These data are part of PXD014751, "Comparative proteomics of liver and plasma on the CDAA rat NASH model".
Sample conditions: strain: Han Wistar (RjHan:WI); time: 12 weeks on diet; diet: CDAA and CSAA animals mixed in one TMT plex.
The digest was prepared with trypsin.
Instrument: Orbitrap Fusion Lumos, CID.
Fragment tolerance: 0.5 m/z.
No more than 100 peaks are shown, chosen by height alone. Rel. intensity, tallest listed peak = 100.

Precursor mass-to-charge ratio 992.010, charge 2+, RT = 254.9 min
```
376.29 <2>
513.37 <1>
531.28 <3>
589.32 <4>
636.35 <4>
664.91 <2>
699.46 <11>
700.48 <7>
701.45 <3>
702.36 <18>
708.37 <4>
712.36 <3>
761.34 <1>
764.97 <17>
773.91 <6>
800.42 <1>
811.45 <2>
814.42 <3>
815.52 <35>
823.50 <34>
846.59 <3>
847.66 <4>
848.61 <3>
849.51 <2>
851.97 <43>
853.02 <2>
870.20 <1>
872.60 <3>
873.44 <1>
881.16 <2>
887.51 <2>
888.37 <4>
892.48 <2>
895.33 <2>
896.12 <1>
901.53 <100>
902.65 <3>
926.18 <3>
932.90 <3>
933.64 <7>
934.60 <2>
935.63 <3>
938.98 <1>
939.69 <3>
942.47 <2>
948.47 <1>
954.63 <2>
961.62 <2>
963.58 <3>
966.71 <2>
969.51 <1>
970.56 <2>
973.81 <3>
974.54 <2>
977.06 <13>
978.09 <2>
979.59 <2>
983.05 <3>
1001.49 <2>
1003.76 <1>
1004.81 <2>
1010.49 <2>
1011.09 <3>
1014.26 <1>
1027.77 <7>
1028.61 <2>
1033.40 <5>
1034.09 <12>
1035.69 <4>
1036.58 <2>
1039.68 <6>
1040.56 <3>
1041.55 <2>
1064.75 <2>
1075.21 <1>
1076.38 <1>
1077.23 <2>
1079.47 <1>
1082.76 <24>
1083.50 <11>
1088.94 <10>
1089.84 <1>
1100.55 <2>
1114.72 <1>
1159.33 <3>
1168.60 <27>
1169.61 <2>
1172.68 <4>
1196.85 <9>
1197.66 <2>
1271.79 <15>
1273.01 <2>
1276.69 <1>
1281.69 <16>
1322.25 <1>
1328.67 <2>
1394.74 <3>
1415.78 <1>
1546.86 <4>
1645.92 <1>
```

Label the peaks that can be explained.
712.36 y7, 1168.60 y11, 1281.69 y12 +L, 1394.74 y13 +I, 589.32 b3 +[TMT6plex]-DMI, 702.36 b4 +I, 815.52 b5 +L, 1172.68 b8 +PEM, 1271.79 b9 +V, 1546.86 b12 +GSM, 983.05 precursor-H2O++, 1169.61 y11 isotope

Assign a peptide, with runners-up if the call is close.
{"[TMT6plex]-DMIILPEMVGSMVGVY": "very strong"}

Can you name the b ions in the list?
b3, b4, b5, b8, b9 and b12.

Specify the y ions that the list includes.
y7, y11, y12 and y13.

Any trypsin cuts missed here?
Zero.

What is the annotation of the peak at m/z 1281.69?
The annotation at m/z 1281.69 is y12, which stands for the last 12 residues (LPEMVGSMVGVY), charge 1+.